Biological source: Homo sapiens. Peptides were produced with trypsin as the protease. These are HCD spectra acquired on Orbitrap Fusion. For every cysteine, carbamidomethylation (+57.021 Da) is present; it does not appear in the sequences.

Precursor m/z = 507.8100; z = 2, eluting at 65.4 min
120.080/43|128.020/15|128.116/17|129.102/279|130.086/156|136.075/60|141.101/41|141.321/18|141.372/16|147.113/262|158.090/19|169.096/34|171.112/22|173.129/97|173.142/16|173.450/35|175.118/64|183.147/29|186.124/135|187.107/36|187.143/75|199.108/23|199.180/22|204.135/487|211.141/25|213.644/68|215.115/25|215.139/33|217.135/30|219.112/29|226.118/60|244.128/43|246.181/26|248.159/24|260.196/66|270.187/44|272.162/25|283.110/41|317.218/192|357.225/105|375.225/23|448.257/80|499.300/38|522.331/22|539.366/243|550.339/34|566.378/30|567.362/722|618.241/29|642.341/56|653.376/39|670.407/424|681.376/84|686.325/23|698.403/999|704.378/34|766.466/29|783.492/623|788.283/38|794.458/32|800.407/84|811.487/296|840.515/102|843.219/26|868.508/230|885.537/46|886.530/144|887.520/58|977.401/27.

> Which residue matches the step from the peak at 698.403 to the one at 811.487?
Gap: 113.084 | Match: leucine or isoleucine (L/I) | Residue mass: 113.084

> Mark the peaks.
mz,ion
147.11,y1
204.14,y2
317.22,y3
448.26,y4
357.23,b3
567.36,b5
698.40,b6
811.49,b7
868.51,b8
129.10,y1-H2O
130.09,y1-NH3
186.12,y2-H2O
187.11,y2-NH3
550.34,b5-NH3
681.38,b6-NH3
794.46,b7-NH3
539.37,a5
670.41,a6
783.49,a7
840.52,a8
499.30,prec-NH3²⁺
171.11,int LG

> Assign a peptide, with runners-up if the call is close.
RLSPIMLGK, 0.99